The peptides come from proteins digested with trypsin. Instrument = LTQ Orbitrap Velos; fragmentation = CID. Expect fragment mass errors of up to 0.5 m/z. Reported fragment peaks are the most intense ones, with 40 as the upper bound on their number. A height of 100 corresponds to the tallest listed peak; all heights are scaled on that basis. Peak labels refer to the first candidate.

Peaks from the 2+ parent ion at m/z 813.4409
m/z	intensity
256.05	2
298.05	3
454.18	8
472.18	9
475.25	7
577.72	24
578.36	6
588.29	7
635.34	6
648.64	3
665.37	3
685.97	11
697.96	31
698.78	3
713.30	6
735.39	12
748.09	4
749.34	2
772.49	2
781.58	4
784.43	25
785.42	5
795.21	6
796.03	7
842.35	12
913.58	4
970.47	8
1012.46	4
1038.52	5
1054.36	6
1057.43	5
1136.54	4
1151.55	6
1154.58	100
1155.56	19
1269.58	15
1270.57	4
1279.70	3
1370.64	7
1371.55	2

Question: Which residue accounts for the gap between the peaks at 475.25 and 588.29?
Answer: Taking the difference yields 113.04, in agreement with leucine or isoleucine (L/I), residue mass 113.08.

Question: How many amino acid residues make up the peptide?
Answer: The peptide has 17 residues.

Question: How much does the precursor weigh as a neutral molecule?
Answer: 1624.867 Da; that is (m/z − 1.00728) times 2.

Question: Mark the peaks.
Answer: 256.05 -> b3, 454.18 -> b5-H2O, 472.18 -> b5, 475.25 -> y5, 577.72 -> y12++, 588.29 -> y6, 635.34 -> y13++, 685.97 -> y14++, 713.30 -> b8, 735.39 -> y15++, 784.43 -> y8, 785.42 -> y8 isotope, 842.35 -> b9, 913.58 -> y9, 970.47 -> y10, 1038.52 -> b11, 1057.43 -> y11, 1136.54 -> y12-H2O, 1151.55 -> b12, 1154.58 -> y12, 1155.56 -> y12 isotope, 1269.58 -> y13, 1270.57 -> y13 isotope, 1279.70 -> b14, 1370.64 -> y14, 1371.55 -> y14 isotope

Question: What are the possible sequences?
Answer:
* GVVTDPSGEPVIGATVK | 0.99

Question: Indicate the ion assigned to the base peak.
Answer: The peak at m/z 1154.58 is y12: the last 12 residues (PSGEPVIGATVK), charge 1+.